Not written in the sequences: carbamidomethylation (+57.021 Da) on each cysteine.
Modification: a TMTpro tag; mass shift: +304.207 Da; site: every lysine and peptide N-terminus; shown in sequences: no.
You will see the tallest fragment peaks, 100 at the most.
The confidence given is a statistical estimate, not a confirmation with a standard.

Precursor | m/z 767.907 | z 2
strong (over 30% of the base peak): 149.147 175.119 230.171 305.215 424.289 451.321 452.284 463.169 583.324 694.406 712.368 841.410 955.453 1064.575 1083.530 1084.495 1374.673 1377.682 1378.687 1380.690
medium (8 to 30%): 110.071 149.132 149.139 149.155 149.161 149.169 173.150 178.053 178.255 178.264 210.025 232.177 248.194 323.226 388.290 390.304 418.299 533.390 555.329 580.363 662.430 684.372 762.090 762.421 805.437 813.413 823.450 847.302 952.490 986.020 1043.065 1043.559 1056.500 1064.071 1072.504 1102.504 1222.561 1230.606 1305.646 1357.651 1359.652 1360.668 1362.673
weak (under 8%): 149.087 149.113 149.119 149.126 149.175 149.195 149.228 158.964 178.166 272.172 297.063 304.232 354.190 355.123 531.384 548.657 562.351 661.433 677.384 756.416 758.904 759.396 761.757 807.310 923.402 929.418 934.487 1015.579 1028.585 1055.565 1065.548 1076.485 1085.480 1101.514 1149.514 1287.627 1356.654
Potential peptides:
  FMEENEK, almost certain, 99%
Modifications: only the fixed ones
Chemical formula: C55[13C]14H109N11[15N]4O21S
Monoisotopic mass: 1533.7994 Da
Cleavages seen: 6 of 6
From protein: B-cell receptor-associated protein 29 (Bcap29, Q61334)
Neutral mass: 1533.799 Da
Order not fixed by the main ion series: none
Peak annotations: 452.284 [b1], 451.321 [y1], 305.215 [intact tag], 841.410 [b4], 1084.495 [b6], 424.289 [a1], 712.368 [b3], 694.406 [y3], 583.324 [b2], 955.453 [b5], 1083.530 [y6], 823.450 [y4], 580.363 [y2], 952.490 [y5], 684.372 [a3], 813.413 [a4], 805.437 [y4-H2O], 1056.500 [a6], 555.329 [a2], 562.351 [y2-H2O], 934.487 [y5-H2O], 759.396 [p-NH3^2], 758.904 [p-H2O^2], 677.384 [y3-NH3]

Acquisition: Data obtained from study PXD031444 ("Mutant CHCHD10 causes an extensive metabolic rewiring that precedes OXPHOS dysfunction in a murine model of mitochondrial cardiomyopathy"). Sample from Mus musculus. Digest: trypsin. For these measurements the instrument was Orbitrap Fusion Lumos and fragmentation was done by HCD.